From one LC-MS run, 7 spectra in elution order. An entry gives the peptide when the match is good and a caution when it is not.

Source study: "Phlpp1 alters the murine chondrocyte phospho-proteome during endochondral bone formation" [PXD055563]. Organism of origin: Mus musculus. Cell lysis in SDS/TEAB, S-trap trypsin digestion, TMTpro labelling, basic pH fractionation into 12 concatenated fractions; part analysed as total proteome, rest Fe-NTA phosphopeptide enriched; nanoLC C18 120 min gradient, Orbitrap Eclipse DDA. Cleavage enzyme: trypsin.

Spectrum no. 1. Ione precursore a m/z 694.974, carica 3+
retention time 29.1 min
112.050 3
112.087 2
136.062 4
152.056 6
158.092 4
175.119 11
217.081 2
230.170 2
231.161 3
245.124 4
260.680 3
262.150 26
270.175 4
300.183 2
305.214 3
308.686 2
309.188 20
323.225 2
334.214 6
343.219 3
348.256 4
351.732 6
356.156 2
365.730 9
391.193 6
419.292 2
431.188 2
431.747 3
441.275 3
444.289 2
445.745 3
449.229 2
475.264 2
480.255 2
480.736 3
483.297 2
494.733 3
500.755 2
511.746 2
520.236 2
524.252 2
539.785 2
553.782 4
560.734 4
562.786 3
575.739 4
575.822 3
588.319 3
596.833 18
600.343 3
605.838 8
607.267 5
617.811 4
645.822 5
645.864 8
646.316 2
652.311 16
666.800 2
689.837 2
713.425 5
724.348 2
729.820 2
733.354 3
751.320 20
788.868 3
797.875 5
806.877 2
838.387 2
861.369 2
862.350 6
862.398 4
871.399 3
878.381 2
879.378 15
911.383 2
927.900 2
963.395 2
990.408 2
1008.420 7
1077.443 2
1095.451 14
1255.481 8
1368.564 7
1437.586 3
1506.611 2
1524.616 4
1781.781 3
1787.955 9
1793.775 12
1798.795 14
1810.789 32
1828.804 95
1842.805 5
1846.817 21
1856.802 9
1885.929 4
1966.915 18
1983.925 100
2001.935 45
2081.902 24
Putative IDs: {"[TMTpro]-RSS[Phospho]LC[Carbamidomethyl]SEQGSSEESR": "85%", "[TMTpro]-RS[Phospho]SLC[Carbamidomethyl]SEQGSSEESR": "15%"}
Formula: C71[13C]7H133N24[15N]2O36PS; Cleavages seen: 12 of 14; Protein: Kinesin-like protein KIF7 (Kif7, B7ZNG0); Position in protein: 1285-1299
Fragment matches for the first candidate: 112.087 -> Imm-R-NH3, 158.092 -> y1-NH3, 175.119 -> y1, 231.161 -> b1 2+, 245.124 -> y2-NH3, 262.150 -> y2, 305.214 -> whole tag, 309.188 -> b3-H3PO4 2+, 365.730 -> b4-H3PO4 2+, 391.193 -> y3, 431.188 -> y8-H2O 2+, 445.745 -> b5-H3PO4 2+, 494.733 -> b5 2+, 520.236 -> y4, 553.782 -> b7-H3PO4 2+, 607.267 -> y5, 617.811 -> b8-H3PO4 2+, 646.316 -> b9-H3PO4 2+, 666.800 -> b8 2+, 689.837 -> b10-H3PO4 2+, 729.820 -> b10-H2O 2+, 733.354 -> b11-H3PO4 2+, 751.320 -> y7, 797.875 -> b12-H3PO4 2+, 861.369 -> y8-H2O, 862.350 -> y8-NH3, 862.398 -> b13-H3PO4 2+, 879.378 -> y8, 911.383 -> b13 2+, 990.408 -> y9-H2O, 1008.420 -> y9, 1077.443 -> y10-H2O, 1095.451 -> y10, 1255.481 -> y11, 1368.564 -> y12, 1437.586 -> y13-H3PO4, 1524.616 -> y14-H3PO4

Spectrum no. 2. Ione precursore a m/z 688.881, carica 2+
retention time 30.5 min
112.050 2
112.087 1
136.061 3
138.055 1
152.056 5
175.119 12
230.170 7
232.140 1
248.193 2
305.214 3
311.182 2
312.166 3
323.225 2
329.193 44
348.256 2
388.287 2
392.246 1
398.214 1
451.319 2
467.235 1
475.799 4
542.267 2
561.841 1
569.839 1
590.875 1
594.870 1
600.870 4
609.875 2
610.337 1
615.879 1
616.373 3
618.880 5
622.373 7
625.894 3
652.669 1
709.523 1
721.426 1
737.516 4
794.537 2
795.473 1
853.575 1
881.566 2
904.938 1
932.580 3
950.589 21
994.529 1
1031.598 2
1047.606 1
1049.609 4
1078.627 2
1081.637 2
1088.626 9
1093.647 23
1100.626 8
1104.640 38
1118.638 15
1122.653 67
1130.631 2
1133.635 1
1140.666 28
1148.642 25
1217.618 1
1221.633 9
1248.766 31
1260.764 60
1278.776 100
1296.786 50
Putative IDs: {"[TMTpro]-K[TMTpro]GSS[Phospho]PGR": "99%"}
Formula: C43[13C]14H100N13[15N]4O19P; Cleavages seen: 6 of 6; Protein: Serine/arginine repetitive matrix protein 1 (Srrm1, Q52KI8); Position in protein: 681-687
Fragment matches: 112.087 -> Imm-R-NH3, 175.119 -> y1, 232.140 -> y2, 305.214 -> whole tag, 311.182 -> y3-H2O, 312.166 -> y3-NH3, 329.193 -> y3, 398.214 -> y4-H3PO4, 475.799 -> b4-H3PO4 2+, 542.267 -> y6-H3PO4, 709.523 -> a1, 737.516 -> b1, 794.537 -> b2, 853.575 -> a3, 881.566 -> b3, 950.589 -> b4-H3PO4

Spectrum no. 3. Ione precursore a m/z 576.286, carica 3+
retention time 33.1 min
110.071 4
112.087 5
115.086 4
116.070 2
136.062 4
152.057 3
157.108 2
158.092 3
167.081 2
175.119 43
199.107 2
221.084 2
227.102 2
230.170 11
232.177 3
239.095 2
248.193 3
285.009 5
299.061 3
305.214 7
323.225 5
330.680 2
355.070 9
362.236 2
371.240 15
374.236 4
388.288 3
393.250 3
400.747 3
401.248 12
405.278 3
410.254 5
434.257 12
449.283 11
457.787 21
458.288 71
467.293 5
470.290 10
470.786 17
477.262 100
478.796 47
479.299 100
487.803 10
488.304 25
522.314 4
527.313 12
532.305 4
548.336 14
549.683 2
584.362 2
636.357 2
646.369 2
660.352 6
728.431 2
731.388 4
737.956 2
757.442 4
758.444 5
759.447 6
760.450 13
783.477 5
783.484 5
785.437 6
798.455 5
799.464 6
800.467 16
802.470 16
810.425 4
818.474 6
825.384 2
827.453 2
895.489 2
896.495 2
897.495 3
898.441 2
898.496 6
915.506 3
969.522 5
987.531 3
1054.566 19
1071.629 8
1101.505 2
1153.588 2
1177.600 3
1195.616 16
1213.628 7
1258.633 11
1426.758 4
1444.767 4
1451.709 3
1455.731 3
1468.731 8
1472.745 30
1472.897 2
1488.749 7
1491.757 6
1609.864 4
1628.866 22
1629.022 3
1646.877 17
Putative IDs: {"[TMTpro]-EPEAASSRGS[Phospho]PVR": "65%", "[TMTpro]-EPEAASS[Phospho]RGSPVR": "10%", "[TMTpro]-EPEAAS[Phospho]SRGSPVR": "10%"}
Protein: Ubiquitin carboxyl-terminal hydrolase 39 (Usp39, Q3TIX9); Position in protein: 37-49
Fragment matches for the first candidate: 112.087 -> Imm-R-NH3, 157.108 -> y1-H2O, 158.092 -> y1-NH3, 175.119 -> y1, 305.214 -> whole tag, 371.240 -> y3, 434.257 -> b1, 660.352 -> b3, 731.388 -> b4, 827.453 -> y8-H3PO4, 969.522 -> y10-H3PO4, 1195.616 -> y12-H3PO4, 1258.633 -> b10-H3PO4

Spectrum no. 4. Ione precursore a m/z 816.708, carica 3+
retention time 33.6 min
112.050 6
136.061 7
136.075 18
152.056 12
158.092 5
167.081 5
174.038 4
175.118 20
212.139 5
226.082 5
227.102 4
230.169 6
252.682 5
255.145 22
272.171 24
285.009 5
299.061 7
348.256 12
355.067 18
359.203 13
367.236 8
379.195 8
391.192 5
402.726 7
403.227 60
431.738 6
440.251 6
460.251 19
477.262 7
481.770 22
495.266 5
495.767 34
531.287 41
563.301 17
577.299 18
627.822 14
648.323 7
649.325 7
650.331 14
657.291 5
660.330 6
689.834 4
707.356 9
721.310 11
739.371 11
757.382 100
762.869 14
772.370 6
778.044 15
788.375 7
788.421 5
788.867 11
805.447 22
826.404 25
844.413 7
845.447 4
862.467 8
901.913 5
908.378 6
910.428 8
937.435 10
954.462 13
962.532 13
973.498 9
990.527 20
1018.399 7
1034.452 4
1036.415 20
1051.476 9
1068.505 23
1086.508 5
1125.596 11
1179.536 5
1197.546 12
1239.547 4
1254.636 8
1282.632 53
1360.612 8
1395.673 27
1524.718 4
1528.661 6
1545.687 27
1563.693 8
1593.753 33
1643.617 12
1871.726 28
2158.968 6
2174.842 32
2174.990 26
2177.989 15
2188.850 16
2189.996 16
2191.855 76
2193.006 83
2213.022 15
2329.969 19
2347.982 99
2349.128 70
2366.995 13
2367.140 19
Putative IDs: {"[TMTpro]-RAASDGQYENQS[Phospho]PEATSPR": "99%"}
Formula: C91[13C]7H156N29[15N]2O40P; Cleavages seen: 13 of 18; Protein: Tensin-1 (Tns1, E9Q0S6); Position in protein: 1051-1069
Fragment matches: 136.075 -> Imm-Y, 158.092 -> y1-NH3, 175.118 -> y1, 227.102 -> int. PE, 255.145 -> y2-NH3, 272.171 -> y2, 359.203 -> y3, 379.195 -> y7 2+, 403.227 -> b5 2+, 431.738 -> b6 2+, 460.251 -> y4, 495.767 -> b7 2+, 531.287 -> y5, 577.299 -> b8 2+, 660.330 -> y6, 689.834 -> b10-H2O 2+, 739.371 -> y7-H2O, 757.382 -> y7, 762.869 -> b11 2+, 788.421 -> b5-NH3, 805.447 -> b5, 826.404 -> y8-H3PO4, 845.447 -> b6-NH3, 862.467 -> b6, 910.428 -> b14-H3PO4 2+, 954.462 -> y9-H3PO4, 962.532 -> a7, 973.498 -> b7-NH3, 990.527 -> b7, 1068.505 -> y10-H3PO4, 1197.546 -> y11-H3PO4, 1254.636 -> a9, 1282.632 -> b9, 1360.612 -> y12-H3PO4, 1545.687 -> y14-H3PO4, 1593.753 -> b12-H3PO4

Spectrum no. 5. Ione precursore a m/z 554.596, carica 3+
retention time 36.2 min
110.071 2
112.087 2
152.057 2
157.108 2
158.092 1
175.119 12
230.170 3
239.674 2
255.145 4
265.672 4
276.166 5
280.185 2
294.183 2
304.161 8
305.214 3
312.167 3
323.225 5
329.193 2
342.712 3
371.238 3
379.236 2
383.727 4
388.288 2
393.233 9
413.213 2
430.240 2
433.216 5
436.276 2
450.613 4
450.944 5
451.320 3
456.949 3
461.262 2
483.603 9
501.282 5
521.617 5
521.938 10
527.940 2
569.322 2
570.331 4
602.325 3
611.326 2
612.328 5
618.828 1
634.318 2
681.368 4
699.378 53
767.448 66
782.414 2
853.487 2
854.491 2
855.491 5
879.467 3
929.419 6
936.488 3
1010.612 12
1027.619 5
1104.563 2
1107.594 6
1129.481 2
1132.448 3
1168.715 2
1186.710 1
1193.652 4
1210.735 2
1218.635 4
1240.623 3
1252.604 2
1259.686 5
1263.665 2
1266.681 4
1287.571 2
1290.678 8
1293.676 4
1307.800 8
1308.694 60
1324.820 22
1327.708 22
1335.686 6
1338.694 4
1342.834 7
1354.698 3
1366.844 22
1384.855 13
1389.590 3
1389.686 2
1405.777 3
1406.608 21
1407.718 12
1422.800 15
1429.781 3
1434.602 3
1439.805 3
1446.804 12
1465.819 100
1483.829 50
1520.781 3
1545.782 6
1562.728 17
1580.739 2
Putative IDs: {"[TMTpro]-S[Phospho]RGPT[Phospho]PTATGPR": "99%"}
Formula: C57[13C]7H111N19[15N]2O26P2; Cleavages seen: 6 of 11; Protein: MAP7 domain-containing protein 1 (Map7d1, A2AJI0); Position in protein: 95-106
Fragment matches: 112.087 -> Imm-R-NH3, 157.108 -> y1-H2O, 158.092 -> y1-NH3, 175.119 -> y1, 255.145 -> y2-NH3, 265.672 -> b2-H3PO4 2+, 294.183 -> b3-H3PO4 2+, 305.214 -> whole tag, 312.167 -> y3-NH3, 329.193 -> y3, 342.712 -> b4-H3PO4 2+, 413.213 -> y4-NH3, 430.240 -> y4, 433.216 -> b5-H3PO4 2+, 501.282 -> y5, 521.938 -> parent-H3PO4 3+, 602.325 -> y6, 681.368 -> y7-H2O, 699.378 -> y7, 782.414 -> y8-H3PO4, 879.467 -> y9-H3PO4, 936.488 -> y10-H3PO4, 1389.686 -> b11-H3PO4

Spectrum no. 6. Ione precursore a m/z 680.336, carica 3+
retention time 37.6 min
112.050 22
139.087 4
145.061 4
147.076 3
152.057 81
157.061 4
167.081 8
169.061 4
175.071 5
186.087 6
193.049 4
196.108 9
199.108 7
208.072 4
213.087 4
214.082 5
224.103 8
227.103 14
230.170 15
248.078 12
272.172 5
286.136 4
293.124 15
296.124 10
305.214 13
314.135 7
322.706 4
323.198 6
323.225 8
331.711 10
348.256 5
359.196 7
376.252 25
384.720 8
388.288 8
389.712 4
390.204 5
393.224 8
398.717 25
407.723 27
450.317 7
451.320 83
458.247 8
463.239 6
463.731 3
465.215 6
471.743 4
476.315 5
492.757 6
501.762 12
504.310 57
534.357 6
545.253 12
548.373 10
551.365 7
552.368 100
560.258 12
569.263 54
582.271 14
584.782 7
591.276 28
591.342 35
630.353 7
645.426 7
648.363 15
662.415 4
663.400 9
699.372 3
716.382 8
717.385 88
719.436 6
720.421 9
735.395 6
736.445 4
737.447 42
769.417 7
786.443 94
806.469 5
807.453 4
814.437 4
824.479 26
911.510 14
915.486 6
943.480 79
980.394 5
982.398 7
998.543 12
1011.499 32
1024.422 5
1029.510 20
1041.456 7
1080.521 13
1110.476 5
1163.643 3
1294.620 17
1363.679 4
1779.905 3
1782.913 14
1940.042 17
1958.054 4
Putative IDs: {"[TMTpro]-AQSGS[Phospho]PESSSGQTK[TMTpro]": "99%"}
Formula: C68[13C]14H138N19[15N]4O34P; Cleavages seen: 10 of 13; Protein: Transcriptional-regulating factor 1 (Trerf1, Q8BXJ2); Position in protein: 486-499
Fragment matches: 145.061 -> int. SG, 147.076 -> int. SS-CO, 157.061 -> int. SS-H2O, 175.071 -> int. SS, 186.087 -> int. GQ, 199.108 -> int. PE-CO, 227.103 -> int. PE, 296.124 -> int. PES-H2O, 305.214 -> whole tag, 314.135 -> int. PES, 331.711 -> y3-H2O 2+, 348.256 -> a1, 376.252 -> b1, 451.320 -> y1, 476.315 -> a2, 504.310 -> b2, 534.357 -> y2-H2O, 552.368 -> y2, 591.342 -> b3, 630.353 -> b4-H2O, 648.363 -> b4, 662.415 -> y3-H2O, 663.400 -> y3-NH3, 717.385 -> b5-H3PO4, 719.436 -> y4-H2O, 720.421 -> y4-NH3, 737.447 -> y4, 806.469 -> y5-H2O, 807.453 -> y5-NH3, 814.437 -> b6-H3PO4, 824.479 -> y5, 911.510 -> y6, 943.480 -> b7-H3PO4, 998.543 -> y7, 1024.422 -> b7-NH3, 1041.456 -> b7, 1110.476 -> b8-H2O

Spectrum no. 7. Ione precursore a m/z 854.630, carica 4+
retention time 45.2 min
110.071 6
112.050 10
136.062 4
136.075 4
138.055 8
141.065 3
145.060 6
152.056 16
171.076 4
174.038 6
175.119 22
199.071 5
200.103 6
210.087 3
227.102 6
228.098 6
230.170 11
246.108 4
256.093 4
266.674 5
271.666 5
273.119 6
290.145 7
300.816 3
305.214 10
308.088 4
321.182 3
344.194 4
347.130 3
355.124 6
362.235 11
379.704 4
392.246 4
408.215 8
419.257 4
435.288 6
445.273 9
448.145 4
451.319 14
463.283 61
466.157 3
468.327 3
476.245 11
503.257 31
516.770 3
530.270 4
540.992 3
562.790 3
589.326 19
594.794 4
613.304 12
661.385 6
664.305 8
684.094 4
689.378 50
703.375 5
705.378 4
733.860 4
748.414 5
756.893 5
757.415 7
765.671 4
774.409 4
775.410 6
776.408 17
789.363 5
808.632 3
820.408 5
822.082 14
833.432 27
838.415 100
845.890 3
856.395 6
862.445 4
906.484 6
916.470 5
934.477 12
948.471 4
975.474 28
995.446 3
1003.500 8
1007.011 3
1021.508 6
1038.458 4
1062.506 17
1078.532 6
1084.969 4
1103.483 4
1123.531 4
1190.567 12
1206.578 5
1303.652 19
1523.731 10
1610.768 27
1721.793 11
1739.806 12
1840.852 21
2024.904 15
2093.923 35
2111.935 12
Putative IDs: {"[TMTpro]-GTPESGTSGQSS[Phospho]DTESGYLQSHPQHSVDR": "65%", "[TMTpro]-GTPESGTSGQS[Phospho]SDTESGYLQSHPQHSVDR": "30%"}
Protein: Zinc finger and BTB domain-containing protein 20 (Zbtb20, Q8K0L9); Position in protein: 214-242
Fragment matches for the first candidate: 110.071 -> Imm-H, 136.075 -> Imm-Y, 145.060 -> int. SG, 175.119 -> y1, 227.102 -> int. PE, 228.098 -> int. SGT-H2O, 246.108 -> int. SGT, 273.119 -> y2-NH3, 290.145 -> y2, 305.214 -> whole tag, 362.235 -> b1, 435.288 -> a2, 445.273 -> b2-H2O, 463.283 -> b2, 476.245 -> y4, 613.304 -> y5, 661.385 -> a4, 664.305 -> int. PQHSVD, 689.378 -> b4, 733.860 -> y12 2+, 748.414 -> a5, 776.408 -> b5, 820.408 -> y7-H2O, 833.432 -> b6, 838.415 -> y7, 906.484 -> a7, 916.470 -> b7-H2O, 934.477 -> b7, 975.474 -> y8, 1003.500 -> b8-H2O, 1021.508 -> b8, 1062.506 -> y9, 1078.532 -> b9, 1190.567 -> y10, 1303.652 -> y11, 1523.731 -> y13, 1610.768 -> y14, 1721.793 -> y15-H2O, 1739.806 -> y15, 1840.852 -> y16, 2024.904 -> y18-H3PO4, 2111.935 -> y19-H3PO4